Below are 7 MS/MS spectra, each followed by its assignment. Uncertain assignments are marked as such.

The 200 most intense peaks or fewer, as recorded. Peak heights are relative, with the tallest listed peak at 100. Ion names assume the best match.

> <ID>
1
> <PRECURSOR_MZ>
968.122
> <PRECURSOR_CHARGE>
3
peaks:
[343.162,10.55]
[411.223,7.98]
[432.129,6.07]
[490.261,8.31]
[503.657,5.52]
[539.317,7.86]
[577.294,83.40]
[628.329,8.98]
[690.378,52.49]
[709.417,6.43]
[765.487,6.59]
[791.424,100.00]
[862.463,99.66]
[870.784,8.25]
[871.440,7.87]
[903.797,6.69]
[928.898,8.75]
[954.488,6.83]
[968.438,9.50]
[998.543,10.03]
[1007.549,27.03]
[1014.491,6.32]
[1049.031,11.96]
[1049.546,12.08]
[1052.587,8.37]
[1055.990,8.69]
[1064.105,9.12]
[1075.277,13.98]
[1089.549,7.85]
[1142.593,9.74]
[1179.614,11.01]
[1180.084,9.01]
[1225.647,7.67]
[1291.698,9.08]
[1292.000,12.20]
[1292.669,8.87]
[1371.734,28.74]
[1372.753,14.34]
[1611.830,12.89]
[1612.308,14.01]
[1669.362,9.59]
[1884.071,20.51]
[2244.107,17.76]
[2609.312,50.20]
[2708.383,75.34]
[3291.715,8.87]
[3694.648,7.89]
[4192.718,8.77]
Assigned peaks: no assignments
Best match: unidentified

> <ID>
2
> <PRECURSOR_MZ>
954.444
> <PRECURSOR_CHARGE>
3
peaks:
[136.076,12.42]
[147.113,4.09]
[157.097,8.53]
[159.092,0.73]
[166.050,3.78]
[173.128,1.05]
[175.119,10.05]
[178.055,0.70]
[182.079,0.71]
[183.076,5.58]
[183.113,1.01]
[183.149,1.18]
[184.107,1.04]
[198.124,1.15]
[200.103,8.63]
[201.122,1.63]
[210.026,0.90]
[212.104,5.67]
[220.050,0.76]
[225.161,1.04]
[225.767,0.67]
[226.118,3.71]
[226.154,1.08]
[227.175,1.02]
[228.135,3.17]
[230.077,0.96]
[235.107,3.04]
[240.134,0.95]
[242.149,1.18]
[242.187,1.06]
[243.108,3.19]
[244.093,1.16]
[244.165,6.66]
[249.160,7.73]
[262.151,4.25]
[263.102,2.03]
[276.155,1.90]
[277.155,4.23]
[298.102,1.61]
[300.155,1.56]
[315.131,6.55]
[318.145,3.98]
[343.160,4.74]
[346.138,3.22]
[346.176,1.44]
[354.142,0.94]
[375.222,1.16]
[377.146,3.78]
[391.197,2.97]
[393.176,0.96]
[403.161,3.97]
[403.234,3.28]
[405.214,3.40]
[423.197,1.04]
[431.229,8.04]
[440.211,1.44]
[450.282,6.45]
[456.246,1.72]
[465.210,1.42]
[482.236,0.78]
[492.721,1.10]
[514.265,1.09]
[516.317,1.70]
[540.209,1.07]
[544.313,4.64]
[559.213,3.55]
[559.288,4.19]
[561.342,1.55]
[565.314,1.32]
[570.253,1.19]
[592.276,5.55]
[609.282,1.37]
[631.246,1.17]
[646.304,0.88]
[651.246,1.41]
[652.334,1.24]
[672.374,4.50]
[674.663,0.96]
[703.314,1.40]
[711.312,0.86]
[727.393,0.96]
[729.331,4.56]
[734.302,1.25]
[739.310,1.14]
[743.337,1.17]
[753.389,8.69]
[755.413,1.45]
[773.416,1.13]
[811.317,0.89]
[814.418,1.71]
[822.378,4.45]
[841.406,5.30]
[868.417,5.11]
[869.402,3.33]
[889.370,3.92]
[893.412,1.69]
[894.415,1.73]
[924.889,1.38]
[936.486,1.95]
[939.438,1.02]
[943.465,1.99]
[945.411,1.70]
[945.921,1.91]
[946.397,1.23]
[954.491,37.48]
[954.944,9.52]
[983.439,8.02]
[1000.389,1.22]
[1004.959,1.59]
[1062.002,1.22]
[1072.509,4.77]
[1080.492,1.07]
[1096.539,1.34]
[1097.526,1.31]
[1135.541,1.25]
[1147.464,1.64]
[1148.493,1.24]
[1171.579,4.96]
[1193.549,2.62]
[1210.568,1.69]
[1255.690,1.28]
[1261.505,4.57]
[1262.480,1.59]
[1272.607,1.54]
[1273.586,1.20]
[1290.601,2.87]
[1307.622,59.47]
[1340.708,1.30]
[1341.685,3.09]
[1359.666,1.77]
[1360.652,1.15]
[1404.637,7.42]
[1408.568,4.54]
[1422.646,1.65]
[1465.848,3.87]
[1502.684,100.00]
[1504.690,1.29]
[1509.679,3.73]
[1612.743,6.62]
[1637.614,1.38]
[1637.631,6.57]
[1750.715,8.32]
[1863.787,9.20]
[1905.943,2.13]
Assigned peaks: no assignments
Best match: no reliable match

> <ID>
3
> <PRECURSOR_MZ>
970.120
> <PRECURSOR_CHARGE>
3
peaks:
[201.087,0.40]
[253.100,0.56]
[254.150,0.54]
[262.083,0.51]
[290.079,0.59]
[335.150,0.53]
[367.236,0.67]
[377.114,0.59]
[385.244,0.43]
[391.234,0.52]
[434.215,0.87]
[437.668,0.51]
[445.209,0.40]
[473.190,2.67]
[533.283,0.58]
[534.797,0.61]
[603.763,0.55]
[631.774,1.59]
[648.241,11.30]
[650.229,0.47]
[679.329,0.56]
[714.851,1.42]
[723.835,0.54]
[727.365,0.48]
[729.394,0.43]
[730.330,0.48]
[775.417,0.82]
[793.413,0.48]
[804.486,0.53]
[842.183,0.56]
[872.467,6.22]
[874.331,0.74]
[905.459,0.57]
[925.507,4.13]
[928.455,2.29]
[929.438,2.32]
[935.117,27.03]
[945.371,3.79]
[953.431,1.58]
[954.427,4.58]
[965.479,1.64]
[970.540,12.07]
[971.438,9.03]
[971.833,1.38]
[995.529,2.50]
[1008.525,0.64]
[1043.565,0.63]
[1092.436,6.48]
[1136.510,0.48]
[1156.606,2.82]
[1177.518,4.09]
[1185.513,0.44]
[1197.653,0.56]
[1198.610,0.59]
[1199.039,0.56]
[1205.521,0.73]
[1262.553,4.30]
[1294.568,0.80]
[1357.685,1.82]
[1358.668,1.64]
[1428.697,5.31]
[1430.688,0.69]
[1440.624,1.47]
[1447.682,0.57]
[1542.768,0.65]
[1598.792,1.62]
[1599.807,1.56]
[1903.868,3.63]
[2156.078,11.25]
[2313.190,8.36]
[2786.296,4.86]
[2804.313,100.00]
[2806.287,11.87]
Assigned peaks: no assignments
Best match: unidentified

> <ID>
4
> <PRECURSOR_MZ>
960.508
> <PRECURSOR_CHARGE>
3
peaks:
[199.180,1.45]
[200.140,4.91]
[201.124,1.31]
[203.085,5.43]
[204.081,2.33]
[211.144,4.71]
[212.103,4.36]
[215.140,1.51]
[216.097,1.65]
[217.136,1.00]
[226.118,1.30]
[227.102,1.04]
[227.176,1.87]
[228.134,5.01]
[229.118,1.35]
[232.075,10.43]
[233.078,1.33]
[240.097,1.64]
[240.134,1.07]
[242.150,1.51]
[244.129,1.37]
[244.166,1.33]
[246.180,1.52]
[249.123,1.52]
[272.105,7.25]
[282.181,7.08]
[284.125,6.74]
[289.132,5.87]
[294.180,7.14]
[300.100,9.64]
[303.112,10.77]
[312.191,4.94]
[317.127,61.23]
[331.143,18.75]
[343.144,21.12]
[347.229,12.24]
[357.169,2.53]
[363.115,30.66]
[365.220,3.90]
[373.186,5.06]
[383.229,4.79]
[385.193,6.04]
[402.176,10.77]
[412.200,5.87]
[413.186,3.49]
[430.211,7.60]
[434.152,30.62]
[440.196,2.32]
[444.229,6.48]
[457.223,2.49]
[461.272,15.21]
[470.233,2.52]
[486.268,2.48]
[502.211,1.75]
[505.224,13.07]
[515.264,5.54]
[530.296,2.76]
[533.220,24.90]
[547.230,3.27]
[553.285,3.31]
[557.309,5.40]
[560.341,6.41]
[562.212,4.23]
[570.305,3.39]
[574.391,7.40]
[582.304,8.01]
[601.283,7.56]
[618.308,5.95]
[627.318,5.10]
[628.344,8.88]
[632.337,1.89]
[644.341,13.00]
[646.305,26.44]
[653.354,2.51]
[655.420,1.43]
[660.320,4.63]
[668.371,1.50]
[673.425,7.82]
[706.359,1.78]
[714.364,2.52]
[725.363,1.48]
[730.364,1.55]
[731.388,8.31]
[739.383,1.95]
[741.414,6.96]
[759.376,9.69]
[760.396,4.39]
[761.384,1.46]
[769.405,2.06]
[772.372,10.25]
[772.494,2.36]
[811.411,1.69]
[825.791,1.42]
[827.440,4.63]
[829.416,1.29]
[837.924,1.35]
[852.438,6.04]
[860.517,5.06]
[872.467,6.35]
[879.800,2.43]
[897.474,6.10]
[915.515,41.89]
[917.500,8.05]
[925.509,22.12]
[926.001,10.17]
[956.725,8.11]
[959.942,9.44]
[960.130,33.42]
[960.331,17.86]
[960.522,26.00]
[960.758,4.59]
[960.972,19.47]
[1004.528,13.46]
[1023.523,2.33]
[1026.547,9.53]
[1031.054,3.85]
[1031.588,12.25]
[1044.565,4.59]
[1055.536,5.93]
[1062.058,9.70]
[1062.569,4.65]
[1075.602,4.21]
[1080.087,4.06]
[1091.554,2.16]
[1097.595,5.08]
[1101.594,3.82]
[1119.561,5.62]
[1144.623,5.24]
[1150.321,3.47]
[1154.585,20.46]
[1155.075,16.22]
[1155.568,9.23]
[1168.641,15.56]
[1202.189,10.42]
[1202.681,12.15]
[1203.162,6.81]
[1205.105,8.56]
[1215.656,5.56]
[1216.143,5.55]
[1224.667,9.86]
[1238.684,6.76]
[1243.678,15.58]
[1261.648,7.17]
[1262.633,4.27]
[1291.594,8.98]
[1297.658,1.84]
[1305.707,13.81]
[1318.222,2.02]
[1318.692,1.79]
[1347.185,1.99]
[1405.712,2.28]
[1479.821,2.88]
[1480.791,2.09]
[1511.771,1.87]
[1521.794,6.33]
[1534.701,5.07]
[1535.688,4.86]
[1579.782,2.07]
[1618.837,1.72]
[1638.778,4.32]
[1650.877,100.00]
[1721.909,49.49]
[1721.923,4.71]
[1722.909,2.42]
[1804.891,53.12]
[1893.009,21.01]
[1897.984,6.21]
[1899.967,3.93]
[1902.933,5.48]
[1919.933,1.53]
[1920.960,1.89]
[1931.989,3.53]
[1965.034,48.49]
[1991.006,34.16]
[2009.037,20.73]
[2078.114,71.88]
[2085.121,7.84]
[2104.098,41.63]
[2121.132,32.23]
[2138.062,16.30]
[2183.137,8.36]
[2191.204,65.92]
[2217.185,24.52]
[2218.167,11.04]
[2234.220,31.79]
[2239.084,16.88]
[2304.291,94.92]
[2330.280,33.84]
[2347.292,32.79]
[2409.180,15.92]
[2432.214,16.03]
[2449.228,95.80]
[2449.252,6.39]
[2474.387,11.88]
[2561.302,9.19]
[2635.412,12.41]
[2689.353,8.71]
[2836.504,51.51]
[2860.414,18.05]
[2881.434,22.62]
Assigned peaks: no assignments
Best match: unknown

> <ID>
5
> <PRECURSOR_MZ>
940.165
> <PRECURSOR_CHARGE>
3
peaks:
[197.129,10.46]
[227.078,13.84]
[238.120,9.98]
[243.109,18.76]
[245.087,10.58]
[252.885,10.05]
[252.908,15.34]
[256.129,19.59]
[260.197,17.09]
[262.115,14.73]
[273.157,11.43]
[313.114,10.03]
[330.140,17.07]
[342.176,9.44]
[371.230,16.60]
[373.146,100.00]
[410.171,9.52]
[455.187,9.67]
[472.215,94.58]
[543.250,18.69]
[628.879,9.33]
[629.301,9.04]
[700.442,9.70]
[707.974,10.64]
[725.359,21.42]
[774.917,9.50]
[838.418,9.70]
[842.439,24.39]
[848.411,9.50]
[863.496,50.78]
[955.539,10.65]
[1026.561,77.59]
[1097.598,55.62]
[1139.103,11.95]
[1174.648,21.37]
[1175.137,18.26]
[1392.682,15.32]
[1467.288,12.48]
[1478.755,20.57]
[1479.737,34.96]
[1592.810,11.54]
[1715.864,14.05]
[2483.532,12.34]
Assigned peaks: no assignments
Best match: unknown

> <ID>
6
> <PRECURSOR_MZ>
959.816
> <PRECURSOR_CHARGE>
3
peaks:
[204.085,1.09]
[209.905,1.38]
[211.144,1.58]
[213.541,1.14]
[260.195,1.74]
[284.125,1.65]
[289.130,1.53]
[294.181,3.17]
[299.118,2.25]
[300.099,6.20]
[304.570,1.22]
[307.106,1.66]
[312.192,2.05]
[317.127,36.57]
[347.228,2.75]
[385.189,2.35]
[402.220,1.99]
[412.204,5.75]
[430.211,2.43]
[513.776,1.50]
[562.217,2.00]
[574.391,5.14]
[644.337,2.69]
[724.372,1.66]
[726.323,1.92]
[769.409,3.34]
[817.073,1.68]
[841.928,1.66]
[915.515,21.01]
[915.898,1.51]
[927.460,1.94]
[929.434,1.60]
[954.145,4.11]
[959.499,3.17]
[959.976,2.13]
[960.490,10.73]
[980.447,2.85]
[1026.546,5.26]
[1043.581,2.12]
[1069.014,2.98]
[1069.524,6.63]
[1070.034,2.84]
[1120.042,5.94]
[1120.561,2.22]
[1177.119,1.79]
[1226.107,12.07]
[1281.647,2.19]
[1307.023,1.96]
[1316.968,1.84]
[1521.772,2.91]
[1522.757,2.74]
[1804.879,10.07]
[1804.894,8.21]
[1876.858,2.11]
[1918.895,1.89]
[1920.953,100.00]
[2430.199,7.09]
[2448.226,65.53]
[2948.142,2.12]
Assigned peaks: no assignments
Best match: no reliable match

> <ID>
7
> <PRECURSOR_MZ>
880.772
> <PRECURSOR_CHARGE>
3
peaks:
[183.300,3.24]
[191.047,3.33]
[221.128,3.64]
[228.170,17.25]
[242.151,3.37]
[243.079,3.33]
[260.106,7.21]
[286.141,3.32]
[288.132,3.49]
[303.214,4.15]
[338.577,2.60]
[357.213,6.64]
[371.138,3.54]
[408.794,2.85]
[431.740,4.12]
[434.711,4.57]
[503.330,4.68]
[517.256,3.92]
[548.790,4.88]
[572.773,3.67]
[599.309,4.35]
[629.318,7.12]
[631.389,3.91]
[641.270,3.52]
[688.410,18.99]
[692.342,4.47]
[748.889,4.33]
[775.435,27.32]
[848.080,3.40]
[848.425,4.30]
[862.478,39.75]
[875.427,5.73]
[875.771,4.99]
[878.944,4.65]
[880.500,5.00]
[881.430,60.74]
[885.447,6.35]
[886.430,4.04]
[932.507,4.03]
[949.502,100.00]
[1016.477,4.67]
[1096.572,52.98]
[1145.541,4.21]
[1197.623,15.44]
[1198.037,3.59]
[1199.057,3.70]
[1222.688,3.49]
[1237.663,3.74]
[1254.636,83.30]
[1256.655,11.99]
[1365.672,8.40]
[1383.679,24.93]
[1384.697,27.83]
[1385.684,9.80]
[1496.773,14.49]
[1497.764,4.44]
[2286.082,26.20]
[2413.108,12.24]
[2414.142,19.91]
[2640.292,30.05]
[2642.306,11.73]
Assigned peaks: b2-NH3 = 243.08, b2 = 260.11, y8^2 = 431.74, y6 = 688.41, y7 = 775.44, y8 = 862.48
Best match: QMADINNLFTEQIM(ox)LSSKSQAVR (toss-up, 60%)

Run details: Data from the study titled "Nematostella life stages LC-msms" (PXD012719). The origin of the sample is Nematostella vectensis. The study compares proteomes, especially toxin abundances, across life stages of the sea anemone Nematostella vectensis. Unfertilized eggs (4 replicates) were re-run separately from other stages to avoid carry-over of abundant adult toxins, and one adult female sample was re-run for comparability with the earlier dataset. Proteins were proteolysed with trypsin. MS used: Q Exactive. Fragments with a clear isotope pattern were recalculated as singly charged ions.